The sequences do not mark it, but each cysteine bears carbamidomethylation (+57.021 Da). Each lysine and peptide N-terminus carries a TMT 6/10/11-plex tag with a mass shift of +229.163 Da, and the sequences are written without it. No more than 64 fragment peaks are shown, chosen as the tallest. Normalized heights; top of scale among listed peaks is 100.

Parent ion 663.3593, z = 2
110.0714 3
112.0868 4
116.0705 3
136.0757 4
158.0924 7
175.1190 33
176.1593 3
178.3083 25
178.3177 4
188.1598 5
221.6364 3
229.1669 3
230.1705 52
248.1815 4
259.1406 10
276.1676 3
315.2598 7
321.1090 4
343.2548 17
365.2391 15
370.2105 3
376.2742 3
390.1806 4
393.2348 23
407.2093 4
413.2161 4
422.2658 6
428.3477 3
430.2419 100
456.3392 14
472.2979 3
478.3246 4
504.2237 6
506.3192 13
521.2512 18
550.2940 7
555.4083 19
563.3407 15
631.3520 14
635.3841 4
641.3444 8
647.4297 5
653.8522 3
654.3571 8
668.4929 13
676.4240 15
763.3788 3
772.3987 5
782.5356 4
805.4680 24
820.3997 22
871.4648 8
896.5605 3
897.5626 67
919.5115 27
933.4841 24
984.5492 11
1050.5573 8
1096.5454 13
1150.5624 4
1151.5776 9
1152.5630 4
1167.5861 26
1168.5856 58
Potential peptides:
- YLGLENMTR [secure, 99%]
PTMs: only the fixed ones
Formula: C55[13C]4H97N14[15N]O17S
Mass error: +2.1 ppm
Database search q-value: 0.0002
Order not fixed by the main ion series: none
Explained peaks: y1 at 175.1190, y2 at 276.1676, y3 at 407.2093, y4 at 521.2512, y6 at 763.3788, y7 at 820.3997, y8 at 933.4841, b1 at 393.2348, b2 at 506.3192, b3 at 563.3407, b4 at 676.4240, b5 at 805.4680, b6 at 919.5115, b7 at 1050.5573, y1-NH3 at 158.0924, y2-NH3 at 259.1406, y3-NH3 at 390.1806, y4-NH3 at 504.2237, a1 at 365.2391, a2 at 478.3246, p-H2O++ at 654.3571, immonium R-NH3 at 112.0868, immonium Y at 136.0757, cleaved tag at 230.1705
Probably mixed in: LIVLNDPTGR (2+, m/z 663.90): y4 at 430.2419, b2 at 456.3392, b3 at 555.4083, b4 at 668.4929, y7 at 772.3987, b5 at 782.5356, y8 at 871.4648, b6 at 897.5626, y9 at 984.5492

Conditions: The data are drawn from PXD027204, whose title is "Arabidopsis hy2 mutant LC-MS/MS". Taxonomy: Arabidopsis thaliana. The study asks how the phytochromobilin synthase gene HY2 takes part in the salt stress response of Arabidopsis. Seedlings of wild type (Col-4) and the hy2 mutant were treated with 200 mM NaCl or water (mock) for 5 h. Proteins were compared by TMT6-labelled quantitative proteomics with peptide pre-fractionation. Sample details: strain: Col-4; material: seedlings; genotype: wild type; medium: half-strength Murashige and Skoog, 1% sucrose, agar; fraction: 5. Protein digestion was performed with trypsin. Instrument used: Orbitrap Fusion Lumos. Fragmentation used: HCD.